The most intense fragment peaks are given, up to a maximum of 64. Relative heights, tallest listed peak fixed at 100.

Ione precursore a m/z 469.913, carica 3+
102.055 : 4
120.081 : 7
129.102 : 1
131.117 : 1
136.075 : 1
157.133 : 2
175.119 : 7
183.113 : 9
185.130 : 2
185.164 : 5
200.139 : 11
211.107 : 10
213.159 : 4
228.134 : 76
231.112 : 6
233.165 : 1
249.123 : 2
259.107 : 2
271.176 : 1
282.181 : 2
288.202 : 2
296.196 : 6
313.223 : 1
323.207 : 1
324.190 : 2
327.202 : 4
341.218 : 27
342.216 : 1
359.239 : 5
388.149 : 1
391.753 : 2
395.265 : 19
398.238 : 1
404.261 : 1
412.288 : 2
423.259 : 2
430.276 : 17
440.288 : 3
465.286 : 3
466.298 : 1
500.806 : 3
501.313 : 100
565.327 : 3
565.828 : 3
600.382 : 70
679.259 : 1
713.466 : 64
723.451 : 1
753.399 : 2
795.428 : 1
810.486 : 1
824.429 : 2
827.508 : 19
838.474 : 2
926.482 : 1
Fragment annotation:
| m/z | ion |
|---|---|
| 175.119 | y1 +R |
| 404.261 | y3 +TK |
| 795.428 | y6 +DYL |
| 926.482 | y7 +M |
| 129.102 | a2 |
| 102.055 | immonium E |
| 136.075 | immonium Y |
First choice: VGPEVMDYLTKR
Certainty: strong
Theoretical neutral mass: 1406.7228 Da
Bond coverage: 4 of 11
Measured neutral mass: 1406.717 Da
Stretches of unproven order: V1-V5, D7-L9, T10-K11
Probable second peptide in the scan: LNLVAAAIR/2 at m/z 470.80, with b2 228.134, y2 288.202, b3 341.218, y3 359.239, y4 430.276, b4 440.288, y5 501.313, y6 600.382, y7 713.466, y8 827.508

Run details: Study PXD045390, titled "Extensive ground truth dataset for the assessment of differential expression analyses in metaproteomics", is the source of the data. Proteins were proteolysed with trypsin. MS/MS on Orbitrap Exploris 480, fragmentation by HCD.